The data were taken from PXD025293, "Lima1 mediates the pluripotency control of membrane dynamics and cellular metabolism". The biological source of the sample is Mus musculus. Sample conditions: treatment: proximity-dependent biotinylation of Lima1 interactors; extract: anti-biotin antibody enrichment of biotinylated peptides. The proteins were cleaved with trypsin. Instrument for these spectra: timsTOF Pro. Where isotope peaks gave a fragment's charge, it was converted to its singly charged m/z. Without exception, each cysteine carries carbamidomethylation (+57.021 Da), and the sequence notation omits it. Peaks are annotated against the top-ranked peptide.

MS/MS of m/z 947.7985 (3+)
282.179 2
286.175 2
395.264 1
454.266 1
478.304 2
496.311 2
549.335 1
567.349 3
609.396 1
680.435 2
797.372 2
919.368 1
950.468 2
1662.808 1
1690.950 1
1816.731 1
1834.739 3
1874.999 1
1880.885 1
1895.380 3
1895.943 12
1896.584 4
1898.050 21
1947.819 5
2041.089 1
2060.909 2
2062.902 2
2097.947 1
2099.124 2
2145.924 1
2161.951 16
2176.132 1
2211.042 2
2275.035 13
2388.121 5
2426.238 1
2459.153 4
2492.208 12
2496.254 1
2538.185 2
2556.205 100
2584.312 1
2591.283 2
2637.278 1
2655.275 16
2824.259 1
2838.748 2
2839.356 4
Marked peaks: 1834.739: y14+ | 1947.819: y15+ +L | 2060.909: y16+ +L | 2161.951: y17+ +T | 2275.035: y18+ +I | 2388.121: y19+ +L | 2459.153: y20+ +A | 2556.205: y21+ +P | 2655.275: y22+ +V | 286.175: b3+ +SVV | 454.266: b5+ +PA | 567.349: b6+ +L | 680.435: b7+ +I | 1816.731: y14-H2O+ | 2097.947: y17-CH4SO+ | 2211.042: y18-CH4SO+ | 2492.208: y21-CH4SO+ | 2538.185: y21-H2O+ | 2591.283: y22-CH4SO+ | 2637.278: y22-H2O+ | 549.335: b6-H2O+ | 282.179: int(PAL) | 395.264: int(PALI) | 496.311: int(PALIT) | 609.396: int(PALITL)
Best candidate: SVVPALITLLQM[Oxidation]EHNFDIM[Oxidation]NHACR (strong)
Mods: oxidation on M12 and oxidation on M19
Chemical formula: C122H197N35O37S3
Calculated monoisotopic mass: 2840.3772 Da
Intensity explained: 75%
Bond coverage: 9 of 23
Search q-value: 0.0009
Species: Mus musculus
Measured neutral mass: 2840.374 Da